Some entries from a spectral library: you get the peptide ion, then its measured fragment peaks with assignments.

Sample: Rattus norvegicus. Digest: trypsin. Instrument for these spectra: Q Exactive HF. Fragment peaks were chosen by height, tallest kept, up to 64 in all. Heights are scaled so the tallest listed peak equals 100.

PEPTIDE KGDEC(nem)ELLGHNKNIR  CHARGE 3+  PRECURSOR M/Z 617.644
129.102|100 / 129.113|7 = Imm-R / 130.086|10 / 136.076|9 / 147.113|15 / 173.129|5 /
175.119|61 = y1 / 186.123|6 = b2 / 195.088|8 = internal GH / 199.180|5 / 200.138|8 / 201.122|5 /
217.082|10 = internal DE-CO / 226.118|7 / 240.097|7 / 245.075|9 = internal DE / 258.144|6 / 276.154|5 /
284.124|10 = b3-NH3 / 301.151|8 = b3 / 304.161|12 / 358.108|9 = internal EC(nem) / 359.238|10 / 373.136|6 /
385.221|5 = y3-NH3 / 391.225|24 = y6++ / 402.250|7 = y3 / 419.735|15 = y7++ / 471.190|9 = internal C(nem)EL / 476.276|8 = y8++ /
486.260|6 / 530.339|17 = y4 / 532.818|11 = y9++ / 533.301|7 / 541.241|13 / 556.250|6 /
599.310|8 / 600.307|13 / 601.296|6 / 606.297|7 / 611.968|36 = prec-NH3+++ / 620.315|27 /
644.383|47 = y5 / 711.368|15 = y11++ / 733.399|17 / 767.385|9 / 770.266|8 = b6-NH3 / 772.276|8 /
775.893|12 = y12++ / 781.441|20 = y6 / 787.291|15 = b6 / 821.434|7 = y7-NH3 / 833.402|14 = y13++ / 838.464|68 = y7 /
853.401|6 = y14-NH3++ / 861.460|7 / 861.912|69 = y14++ / 872.383|6 = a7 / 900.370|13 = b7 / 917.481|5 /
951.547|27 = y8 / 1013.450|6 = b8 / 1064.627|7 = y9 / 1070.480|11 = b9
Chance of being right: 99%

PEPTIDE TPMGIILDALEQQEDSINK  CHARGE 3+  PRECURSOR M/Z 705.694
147.113|63 = y1 / 157.134|37 / 159.091|25 / 171.113|22 = a2 / 175.119|33 / 183.113|27 /
183.149|24 / 185.129|32 / 185.165|30 / 186.088|20 / 187.071|19 / 187.144|24 /
197.128|18 / 201.123|91 / 215.139|35 / 226.120|23 / 227.102|24 / 229.119|53 /
240.099|44 / 244.165|25 / 245.076|25 / 254.150|24 / 258.108|18 / 260.198|17 /
261.156|81 = y2 / 268.165|24 / 294.181|56 / 300.154|100 = internal LDA / 301.152|40 / 308.199|21 /
363.188|31 / 385.247|28 / 399.208|34 = internal PMGI / 407.268|37 / 413.240|23 = internal ILDA / 421.283|42 /
447.224|25 / 461.273|42 = y4 / 500.256|43 = b5 / 512.290|23 = internal PMGII / 522.297|26 / 533.300|20 /
576.303|48 = y5 / 593.334|17 / 607.364|37 / 613.339|50 = b6 / 678.439|19 / 726.418|19 = b7 /
771.432|17 / 792.393|44 / 799.395|30 / 816.382|31 = y7-NH3 / 821.368|18 / 833.402|50 = y7 /
841.451|89 = b8 / 843.444|18 / 894.481|33 = b9-H2O / 912.489|55 = b9 / 944.435|30 = y8-NH3 / 961.463|32 = y8 /
1012.572|25 / 1063.525|21 / 1090.514|34 = y9 / 1183.540|18
Chance of being right: 99%